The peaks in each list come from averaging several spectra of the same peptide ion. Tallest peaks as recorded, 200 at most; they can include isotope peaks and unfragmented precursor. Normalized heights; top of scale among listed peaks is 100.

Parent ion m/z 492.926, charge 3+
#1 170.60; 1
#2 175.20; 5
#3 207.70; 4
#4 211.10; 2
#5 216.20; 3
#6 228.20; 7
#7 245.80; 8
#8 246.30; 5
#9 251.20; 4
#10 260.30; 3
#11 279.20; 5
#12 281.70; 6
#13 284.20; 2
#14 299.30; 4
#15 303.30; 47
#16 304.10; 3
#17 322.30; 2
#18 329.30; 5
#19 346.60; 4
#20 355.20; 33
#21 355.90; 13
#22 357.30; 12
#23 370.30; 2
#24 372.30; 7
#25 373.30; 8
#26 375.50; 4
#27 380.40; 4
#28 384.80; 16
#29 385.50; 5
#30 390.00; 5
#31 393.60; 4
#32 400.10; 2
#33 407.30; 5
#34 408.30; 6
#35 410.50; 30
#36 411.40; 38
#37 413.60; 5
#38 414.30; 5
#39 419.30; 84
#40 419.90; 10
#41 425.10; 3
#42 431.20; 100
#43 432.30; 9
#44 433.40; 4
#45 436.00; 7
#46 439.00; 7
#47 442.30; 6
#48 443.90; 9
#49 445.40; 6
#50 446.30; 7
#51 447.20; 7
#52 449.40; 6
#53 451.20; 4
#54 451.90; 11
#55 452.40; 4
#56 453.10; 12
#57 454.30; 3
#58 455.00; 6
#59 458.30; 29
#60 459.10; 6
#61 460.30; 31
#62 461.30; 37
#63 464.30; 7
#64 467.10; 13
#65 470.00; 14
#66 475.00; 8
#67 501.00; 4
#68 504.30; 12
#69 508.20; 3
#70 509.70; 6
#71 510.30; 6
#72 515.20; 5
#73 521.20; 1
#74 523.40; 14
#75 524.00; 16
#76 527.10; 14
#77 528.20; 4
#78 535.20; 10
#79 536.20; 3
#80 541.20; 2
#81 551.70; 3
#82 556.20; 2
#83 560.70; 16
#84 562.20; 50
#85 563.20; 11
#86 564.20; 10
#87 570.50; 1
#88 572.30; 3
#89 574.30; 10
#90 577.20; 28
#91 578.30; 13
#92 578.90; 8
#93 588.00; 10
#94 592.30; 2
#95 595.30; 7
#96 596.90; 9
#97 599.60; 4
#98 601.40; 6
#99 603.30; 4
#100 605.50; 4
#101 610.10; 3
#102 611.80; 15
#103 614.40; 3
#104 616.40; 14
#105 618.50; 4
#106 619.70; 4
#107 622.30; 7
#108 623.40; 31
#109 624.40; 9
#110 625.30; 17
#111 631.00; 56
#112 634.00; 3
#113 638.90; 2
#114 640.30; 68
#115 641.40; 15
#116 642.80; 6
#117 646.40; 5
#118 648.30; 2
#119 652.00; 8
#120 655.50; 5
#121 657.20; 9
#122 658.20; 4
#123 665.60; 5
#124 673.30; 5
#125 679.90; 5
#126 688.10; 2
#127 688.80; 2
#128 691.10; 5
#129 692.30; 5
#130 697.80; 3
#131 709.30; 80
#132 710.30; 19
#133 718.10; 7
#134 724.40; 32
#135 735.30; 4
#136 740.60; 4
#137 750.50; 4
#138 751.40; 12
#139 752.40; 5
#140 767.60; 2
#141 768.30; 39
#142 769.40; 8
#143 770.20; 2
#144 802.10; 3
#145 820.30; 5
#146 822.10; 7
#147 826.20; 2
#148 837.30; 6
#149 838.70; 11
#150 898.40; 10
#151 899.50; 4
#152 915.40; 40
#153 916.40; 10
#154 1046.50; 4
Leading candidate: LNELGLQFMQGAR
ID confidence: confident, 99%
Competing matches: none in contention
Mods: none; Backbone bonds with an ion: 10 of 12; Order not shown by the fragments: L1-N2, G11-A12
Peak identities: 431.20 -> y4, 419.30 -> y7++, 709.30 -> y6, 640.30 -> b6, 562.20 -> y5, 303.30 -> y3, 915.40 -> b8, 768.30 -> b7, 355.20 -> y6++, 458.30 -> b8++, 710.30 -> y6 13C, 625.30 -> y11++, 524.00 -> b9++, 560.70 -> y10++, 384.80 -> b7++, 641.40 -> b6 13C, 616.40 -> b11++ or y11-H2O++, 527.10 -> b5, 504.30 -> y9++, 563.20 -> y5 13C, 588.00 -> b10++, 916.40 -> b8 13C, 432.30 -> y4 13C, 769.40 -> b7 13C, 652.00 -> b12++, 837.30 -> y7, 528.20 -> b5 13C, 1046.50 -> b9

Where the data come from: The sample was taken from Escherichia coli. The fragments were produced by CID. Expect fragment mass errors of up to 0.5 m/z.